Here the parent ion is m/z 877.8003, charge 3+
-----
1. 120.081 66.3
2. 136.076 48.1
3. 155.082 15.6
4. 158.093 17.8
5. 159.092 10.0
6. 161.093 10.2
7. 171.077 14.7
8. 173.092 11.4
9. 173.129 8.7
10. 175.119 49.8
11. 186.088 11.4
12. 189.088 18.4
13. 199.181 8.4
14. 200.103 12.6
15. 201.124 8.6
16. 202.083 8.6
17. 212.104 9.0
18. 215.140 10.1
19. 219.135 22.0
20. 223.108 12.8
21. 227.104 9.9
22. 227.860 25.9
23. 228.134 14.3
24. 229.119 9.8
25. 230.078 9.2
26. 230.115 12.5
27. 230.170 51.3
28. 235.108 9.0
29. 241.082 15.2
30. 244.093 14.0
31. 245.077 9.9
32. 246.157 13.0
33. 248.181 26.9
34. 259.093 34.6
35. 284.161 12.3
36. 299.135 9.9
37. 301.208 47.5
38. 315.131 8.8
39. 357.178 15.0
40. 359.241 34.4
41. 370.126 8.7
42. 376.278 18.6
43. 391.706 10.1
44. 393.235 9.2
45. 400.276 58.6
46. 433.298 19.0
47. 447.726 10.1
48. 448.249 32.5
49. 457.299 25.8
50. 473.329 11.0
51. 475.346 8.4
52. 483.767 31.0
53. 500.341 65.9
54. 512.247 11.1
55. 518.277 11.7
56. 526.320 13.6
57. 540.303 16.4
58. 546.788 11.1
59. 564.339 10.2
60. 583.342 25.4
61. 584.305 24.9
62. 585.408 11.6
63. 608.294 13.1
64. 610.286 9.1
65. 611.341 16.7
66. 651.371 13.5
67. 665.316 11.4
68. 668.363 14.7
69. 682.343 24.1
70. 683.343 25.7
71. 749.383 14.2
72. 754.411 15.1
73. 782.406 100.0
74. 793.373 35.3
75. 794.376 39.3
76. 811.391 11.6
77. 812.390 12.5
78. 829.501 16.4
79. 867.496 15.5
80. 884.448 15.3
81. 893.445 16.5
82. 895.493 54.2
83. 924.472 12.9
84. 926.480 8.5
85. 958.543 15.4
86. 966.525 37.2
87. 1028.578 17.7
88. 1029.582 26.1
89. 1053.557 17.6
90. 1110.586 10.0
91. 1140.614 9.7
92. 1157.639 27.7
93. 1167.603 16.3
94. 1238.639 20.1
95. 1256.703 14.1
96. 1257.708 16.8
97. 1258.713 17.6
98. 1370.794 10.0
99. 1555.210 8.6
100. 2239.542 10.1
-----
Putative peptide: (+229.16)-AVGC(+47.98)GQVEELIVQAENELILAR, 90%
PTMs: a TMT 6/10/11-plex tag on the N-terminus and trioxidation on C4 | Formula: C109[13C]4H192N29[15N]O39S | Calculated monoisotopic mass: 2630.3788 Da | Mass error: +0.1 ppm | Organism: Drosophila melanogaster | Observed mass: 2630.379 Da
Fragment ions:
m/z 158.093: y1-17
m/z 175.119: y1
m/z 230.170: intact tag
m/z 246.157: y2
m/z 301.208: b1
m/z 359.241: y3
m/z 400.276: b2
m/z 457.299: b3
m/z 585.408: y5
m/z 608.294: b4
m/z 665.316: b5
m/z 793.373: b6
m/z 1028.578: y9

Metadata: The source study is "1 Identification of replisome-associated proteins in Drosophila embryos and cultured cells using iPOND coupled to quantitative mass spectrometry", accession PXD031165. The sample analysed here came from Drosophila melanogaster. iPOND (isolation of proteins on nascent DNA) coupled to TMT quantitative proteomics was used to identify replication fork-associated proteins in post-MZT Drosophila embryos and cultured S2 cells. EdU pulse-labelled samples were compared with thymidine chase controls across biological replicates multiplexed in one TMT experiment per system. EdU pulse (about 10 min) or thymidine chase (30 min), formaldehyde fixation, click biotinylation, streptavidin capture; trypsin digestion, TMT10plex labelling, MudPIT LC-MS/MS on Exploris 480 (embryos) or Q Exactive HF (S2 cells), Proteome Discoverer search results. For digestion, trypsin was used. The method of fragmentation was HCD.